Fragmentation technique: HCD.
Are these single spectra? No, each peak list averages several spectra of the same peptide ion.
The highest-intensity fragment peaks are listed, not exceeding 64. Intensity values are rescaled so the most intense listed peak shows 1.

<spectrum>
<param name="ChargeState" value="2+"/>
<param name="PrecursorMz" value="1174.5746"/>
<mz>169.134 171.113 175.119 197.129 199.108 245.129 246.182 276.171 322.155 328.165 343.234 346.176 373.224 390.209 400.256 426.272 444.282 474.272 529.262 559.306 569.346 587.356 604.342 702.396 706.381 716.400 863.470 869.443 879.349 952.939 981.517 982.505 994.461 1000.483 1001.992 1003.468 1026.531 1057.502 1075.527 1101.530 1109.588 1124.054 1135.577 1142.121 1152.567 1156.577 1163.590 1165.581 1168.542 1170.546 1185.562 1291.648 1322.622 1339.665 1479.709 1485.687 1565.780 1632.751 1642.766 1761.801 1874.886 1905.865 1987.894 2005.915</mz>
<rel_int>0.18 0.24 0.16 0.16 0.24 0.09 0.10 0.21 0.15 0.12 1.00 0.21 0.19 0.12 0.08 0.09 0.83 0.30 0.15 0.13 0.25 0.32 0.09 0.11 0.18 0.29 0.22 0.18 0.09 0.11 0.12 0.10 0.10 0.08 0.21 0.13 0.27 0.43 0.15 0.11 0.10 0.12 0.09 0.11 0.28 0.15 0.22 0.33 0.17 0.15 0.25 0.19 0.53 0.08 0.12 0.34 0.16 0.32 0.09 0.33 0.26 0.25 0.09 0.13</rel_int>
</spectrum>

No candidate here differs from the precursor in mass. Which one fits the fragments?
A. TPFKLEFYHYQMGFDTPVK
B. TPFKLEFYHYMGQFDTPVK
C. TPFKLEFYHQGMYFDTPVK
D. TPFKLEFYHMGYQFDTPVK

Result: C, TPFKLEFYHQGMYFDTPVK. Matches (b and y ions) = 27 for A, 27 for B, 32 for C and 27 for D.

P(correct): 0.99
Peak assignments: internal PV-28 (169.134), a2 (171.113), internal PV (197.129), b2 (199.108), internal PF (245.129), y2 (246.182), internal FK (276.171), b3-18 (328.165), y3 (343.234), b3 (346.176), internal PFK (373.224), internal LEF (390.209), y4-18 (426.272), y4 (444.282), b4 (474.272), y5 (559.306), b5-18 (569.346), b5 (587.356), y6 (706.381), b6 (716.400), b7 (863.470), y7 (869.443), b15^2 (952.939), b16-18^2 (994.461), y8 (1000.483), y16^2 (1001.992), b16^2 (1003.468), b8 (1026.531), y9 (1057.502), y17^2 (1075.527), b18^2 (1101.530), y18^2 (1124.054), b9 (1163.590), precursor-18^2 (1165.581), y10-17 (1168.542), y10 (1185.562), b10 (1291.648), y11 (1322.622), b12 (1479.709), y12 (1485.687), y13 (1632.751), b13 (1642.766), y14 (1761.801), y15 (1874.886), b16-18 (1987.894), b16 (2005.915)